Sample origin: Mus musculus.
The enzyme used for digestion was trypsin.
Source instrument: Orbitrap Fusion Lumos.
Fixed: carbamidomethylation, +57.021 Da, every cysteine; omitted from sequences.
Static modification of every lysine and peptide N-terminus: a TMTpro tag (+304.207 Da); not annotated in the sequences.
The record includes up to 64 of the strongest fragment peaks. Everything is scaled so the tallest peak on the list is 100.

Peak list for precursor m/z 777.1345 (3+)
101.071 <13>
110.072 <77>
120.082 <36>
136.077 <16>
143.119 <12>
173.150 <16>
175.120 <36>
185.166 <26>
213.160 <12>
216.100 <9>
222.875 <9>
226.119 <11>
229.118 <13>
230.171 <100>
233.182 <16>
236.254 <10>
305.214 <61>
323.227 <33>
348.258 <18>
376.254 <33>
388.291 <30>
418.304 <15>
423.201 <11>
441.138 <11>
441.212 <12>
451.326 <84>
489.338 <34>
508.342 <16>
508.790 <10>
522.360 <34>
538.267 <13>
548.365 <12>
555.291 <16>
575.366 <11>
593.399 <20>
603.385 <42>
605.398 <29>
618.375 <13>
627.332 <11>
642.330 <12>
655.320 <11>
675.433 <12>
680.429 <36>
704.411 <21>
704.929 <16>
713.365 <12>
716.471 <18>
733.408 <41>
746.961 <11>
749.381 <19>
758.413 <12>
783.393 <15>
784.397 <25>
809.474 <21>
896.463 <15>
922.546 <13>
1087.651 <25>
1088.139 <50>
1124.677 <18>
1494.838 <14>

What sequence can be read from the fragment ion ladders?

A precursor at m/z 777.1345 with charge 3+ means a neutral mass of 2328.382 Da.

y series, read from the C-terminus, starting from water plus a proton (19.018):
y1 451.326: +432.308 = K(+304.21)
y2 522.360: +71.034 = A
y3 593.399: +71.039 = A
y4 680.429: +87.030 = S
y5 809.474: +129.045 = E
The whole peptide (MH+) lies 1519.91 above the last y ion, matching a gap of unknown composition

The b series goes from the N-terminus, and its starting value is a proton (1.007):
b1 376.254: +375.247 = A with the terminal +304.21
b2 489.338: +113.084 = L/I
b3 618.375: +129.037 = E
b4 733.408: +115.033 = D

Given the precursor mass, the b ion at 733.408 and the y ion at 809.474 break bonds that are 787.51 apart: a gap of unknown composition

What the steps support is ALED[787.51]ESAAK; they leave the rest open. Any L could be I.

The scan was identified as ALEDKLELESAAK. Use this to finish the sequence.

787.51 Da is K(tmtpro)LEL, whose residues add up to 787.513.
The whole peptide comes to 2328.372 Da, against 2328.382 measured.

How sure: high
Fragment assignments: 451.326 = y1 +K; 522.360 = y2 +A; 593.399 = y3 +A; 680.429 = y4 +S; 809.474 = y5 +E; 376.254 = b1 +A; 489.338 = b2 +L; 618.375 = b3 +E; 733.408 = b4 +D; 348.258 = a1; 305.214 = intact tag